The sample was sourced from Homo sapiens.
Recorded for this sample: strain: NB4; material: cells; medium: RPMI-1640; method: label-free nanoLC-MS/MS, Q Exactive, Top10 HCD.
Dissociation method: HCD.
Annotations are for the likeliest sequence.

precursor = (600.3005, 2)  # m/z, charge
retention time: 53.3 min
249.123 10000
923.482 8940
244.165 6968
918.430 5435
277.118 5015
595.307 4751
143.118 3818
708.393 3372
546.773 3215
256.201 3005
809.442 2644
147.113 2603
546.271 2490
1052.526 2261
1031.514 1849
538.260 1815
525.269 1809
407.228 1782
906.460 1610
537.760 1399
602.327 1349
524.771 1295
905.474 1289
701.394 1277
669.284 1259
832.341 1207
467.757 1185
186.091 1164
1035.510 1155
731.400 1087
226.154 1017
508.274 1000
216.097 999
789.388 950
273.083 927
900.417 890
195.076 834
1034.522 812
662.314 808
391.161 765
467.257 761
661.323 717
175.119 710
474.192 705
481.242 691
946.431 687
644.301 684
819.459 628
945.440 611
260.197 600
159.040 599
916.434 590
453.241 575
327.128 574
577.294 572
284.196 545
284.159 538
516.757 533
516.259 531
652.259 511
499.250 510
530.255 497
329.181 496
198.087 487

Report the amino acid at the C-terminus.
That is lysine (K).

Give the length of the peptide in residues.
It contains 10 residues.

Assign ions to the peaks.
147.113 -> y1, 244.165 -> y2, 407.228 -> y3, 508.274 -> y4, 595.307 -> y5, 708.393 -> y6, 809.442 -> y7, 923.482 -> y8, 1052.526 -> y9, 277.118 -> b2, 391.161 -> b3, 226.154 -> y2-H2O, 577.294 -> y5-H2O, 905.474 -> y8-H2O, 906.460 -> y8-NH3, 453.241 -> y8-H2O 2+, 1034.522 -> y9-H2O, 249.123 -> a2, 198.087 -> internal-NT-H2O, 216.097 -> internal-NT, 329.181 -> internal-NTL

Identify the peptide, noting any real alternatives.
FENTLSTYPK 0.99

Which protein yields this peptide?
Protein RRP5 homolog (PDCD11, Q14690), residues 1784 to 1793.

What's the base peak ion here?
m/z 249.123 corresponds to a2, i.e. the first 2 residues (FE), charge 1+, minus CO.